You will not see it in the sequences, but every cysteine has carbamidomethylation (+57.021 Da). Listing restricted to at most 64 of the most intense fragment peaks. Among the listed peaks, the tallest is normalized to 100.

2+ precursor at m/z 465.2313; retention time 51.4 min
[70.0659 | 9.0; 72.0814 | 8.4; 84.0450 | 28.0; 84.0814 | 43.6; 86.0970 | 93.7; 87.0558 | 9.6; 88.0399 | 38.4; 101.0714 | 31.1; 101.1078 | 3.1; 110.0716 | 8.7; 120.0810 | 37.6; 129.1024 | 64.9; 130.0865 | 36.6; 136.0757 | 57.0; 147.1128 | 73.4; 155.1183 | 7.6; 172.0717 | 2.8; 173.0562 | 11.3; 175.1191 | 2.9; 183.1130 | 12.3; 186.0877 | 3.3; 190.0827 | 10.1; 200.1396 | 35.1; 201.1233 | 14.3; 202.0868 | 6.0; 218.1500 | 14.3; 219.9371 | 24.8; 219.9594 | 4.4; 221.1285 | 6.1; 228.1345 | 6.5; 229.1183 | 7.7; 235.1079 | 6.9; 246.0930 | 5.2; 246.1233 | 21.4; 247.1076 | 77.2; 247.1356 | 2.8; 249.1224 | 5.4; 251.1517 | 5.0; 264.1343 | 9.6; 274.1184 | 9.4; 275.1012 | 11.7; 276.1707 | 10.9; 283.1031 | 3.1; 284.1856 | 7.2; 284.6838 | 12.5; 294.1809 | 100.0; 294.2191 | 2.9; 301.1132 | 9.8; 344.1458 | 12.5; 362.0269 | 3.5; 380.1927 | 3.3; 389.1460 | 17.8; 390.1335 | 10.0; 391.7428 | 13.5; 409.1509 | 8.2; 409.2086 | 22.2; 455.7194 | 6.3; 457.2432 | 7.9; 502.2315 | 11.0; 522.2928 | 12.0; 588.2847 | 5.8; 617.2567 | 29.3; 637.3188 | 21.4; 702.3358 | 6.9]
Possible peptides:
  NLNMYFK (high, 98%)
Calculated mass: 928.4477 Da | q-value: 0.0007 | Protein: GEO07594p1 (mRpS17, Q9W199) | Protein's organism: Drosophila melanogaster | Measured neutral mass: 928.448 Da | Order not shown by the fragments: N1-L2
Assigned peaks: 84.0814: imm. K-NH3, 86.0970: imm. L/I, 87.0558: a1, 101.1078: imm. K, 120.0810: imm. F, 129.1024: y1-H2O, 130.0865: y1-NH3, 136.0757: imm. Y, 147.1128: y1, 200.1396: a2, 228.1345: b2, 276.1707: y2-H2O, 294.1809: y2, 409.1509: NMY internal, 457.2432: y3, 588.2847: y4

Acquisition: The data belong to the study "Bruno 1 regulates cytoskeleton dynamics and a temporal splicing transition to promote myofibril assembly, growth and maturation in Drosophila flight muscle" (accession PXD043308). The sample material stems from Drosophila melanogaster. The sample: material: flight muscle. Cleavage enzyme: trypsin. Spectra from Q Exactive HF, fragmentation method HCD.